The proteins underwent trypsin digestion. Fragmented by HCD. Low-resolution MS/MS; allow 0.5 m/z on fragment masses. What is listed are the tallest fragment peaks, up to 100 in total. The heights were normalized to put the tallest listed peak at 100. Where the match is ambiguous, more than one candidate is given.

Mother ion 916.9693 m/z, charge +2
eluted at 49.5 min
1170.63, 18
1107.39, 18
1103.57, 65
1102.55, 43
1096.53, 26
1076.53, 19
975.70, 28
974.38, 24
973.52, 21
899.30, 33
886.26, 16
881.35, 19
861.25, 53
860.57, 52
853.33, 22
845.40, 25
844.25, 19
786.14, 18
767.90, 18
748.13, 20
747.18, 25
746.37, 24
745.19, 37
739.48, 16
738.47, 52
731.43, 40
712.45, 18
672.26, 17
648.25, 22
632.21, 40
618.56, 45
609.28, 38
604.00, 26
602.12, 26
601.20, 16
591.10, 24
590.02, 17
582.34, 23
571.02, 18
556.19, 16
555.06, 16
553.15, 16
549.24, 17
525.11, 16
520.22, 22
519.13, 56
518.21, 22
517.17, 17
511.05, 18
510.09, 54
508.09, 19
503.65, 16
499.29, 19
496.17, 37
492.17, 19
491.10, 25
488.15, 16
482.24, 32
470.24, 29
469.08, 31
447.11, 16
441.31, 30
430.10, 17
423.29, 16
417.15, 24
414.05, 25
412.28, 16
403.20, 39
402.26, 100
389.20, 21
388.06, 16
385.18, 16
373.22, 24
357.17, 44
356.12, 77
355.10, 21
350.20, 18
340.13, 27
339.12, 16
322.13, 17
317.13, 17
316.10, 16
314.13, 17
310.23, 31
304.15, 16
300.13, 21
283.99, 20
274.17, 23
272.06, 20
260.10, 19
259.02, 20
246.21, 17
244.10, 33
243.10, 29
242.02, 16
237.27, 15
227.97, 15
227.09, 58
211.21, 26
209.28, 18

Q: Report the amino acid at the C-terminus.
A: The residue is lysine (K).

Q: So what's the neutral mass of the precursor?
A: The value is 1831.924 Da, the product of (m/z − 1.00728) and 2.

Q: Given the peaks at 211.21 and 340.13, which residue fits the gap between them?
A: Subtraction gives 128.92, which matches the residue mass of glutamate (E) (129.04).

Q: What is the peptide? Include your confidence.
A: IPEEYVEEVIDDVRK (confidence 99%)

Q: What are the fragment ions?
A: 211.21 b2 | 322.13 b3-H2O | 340.13 b3 | 385.18 y3-NH3 | 402.26 y3 | 403.20 y3 M+1 | 469.08 b4 | 499.29 y4-H2O | 517.17 y4 | 632.21 y5 or b5 | 731.43 b6 | 745.19 y6 | 860.57 y14++ or b7 | 973.52 y8 | 1102.55 y9

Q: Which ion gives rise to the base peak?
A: You are looking at y3 at m/z 402.26, which corresponds to the last 3 residues (VRK), charge 1+.